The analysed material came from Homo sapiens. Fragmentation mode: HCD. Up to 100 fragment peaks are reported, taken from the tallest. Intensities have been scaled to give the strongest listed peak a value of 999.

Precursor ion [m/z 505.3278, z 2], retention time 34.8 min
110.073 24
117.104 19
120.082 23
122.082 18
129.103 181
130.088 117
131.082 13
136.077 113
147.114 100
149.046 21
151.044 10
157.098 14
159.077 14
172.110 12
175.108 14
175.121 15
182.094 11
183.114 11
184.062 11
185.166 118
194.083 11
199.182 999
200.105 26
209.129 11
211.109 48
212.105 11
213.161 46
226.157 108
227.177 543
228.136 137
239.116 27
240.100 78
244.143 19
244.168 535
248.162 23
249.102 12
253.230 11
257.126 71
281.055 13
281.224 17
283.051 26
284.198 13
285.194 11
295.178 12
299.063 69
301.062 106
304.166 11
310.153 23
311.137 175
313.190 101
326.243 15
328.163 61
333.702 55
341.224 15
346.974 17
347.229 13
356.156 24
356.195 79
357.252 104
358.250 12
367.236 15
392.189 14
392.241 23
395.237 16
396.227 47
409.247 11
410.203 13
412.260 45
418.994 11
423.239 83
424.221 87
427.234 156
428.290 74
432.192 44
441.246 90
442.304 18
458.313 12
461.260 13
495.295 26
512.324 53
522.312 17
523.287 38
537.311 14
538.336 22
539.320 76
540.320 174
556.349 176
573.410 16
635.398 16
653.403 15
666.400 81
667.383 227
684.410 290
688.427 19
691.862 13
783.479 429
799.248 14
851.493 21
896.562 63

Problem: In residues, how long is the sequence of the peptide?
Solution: Length: 9 residues.

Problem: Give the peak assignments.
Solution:
  147.114 y1
  244.168 y2
  357.252 y3
  428.290 y4
  556.349 y5
  684.410 y6
  783.479 y7
  392.241 y7++
  896.562 y8
  227.177 b2
  326.243 b3
  653.403 b6
  129.103 y1-H2O
  130.088 y1-NH3
  226.157 y2-H2O
  539.320 y5-NH3
  667.383 y6-NH3
  635.398 b6-H2O
  199.182 a2
  172.110 internal-QA-CO
  185.166 internal-LV-CO
  200.105 internal-QA
  213.161 internal-LV
  228.136 internal-VQ
  257.126 internal-QQ
  313.190 internal-QAL
  328.163 internal-QQA
  341.224 internal-LVQ
  356.195 internal-VQQ
  427.234 internal-VQQA
  441.246 internal-QQAL

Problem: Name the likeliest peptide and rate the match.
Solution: LLVQQALPK
Certainty: very strong
Also possible: none

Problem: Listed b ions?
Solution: b2, b3 and b6.

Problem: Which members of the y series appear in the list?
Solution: y1, y2, y3, y4, y5, y6, y7 and y8.

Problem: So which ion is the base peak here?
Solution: It is a2 at m/z 199.182: the first 2 residues (LL), charge 1+, minus CO.

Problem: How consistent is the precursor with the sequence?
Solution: The calculated value is m/z 505.3239, and the resulting error is +7.8 ppm.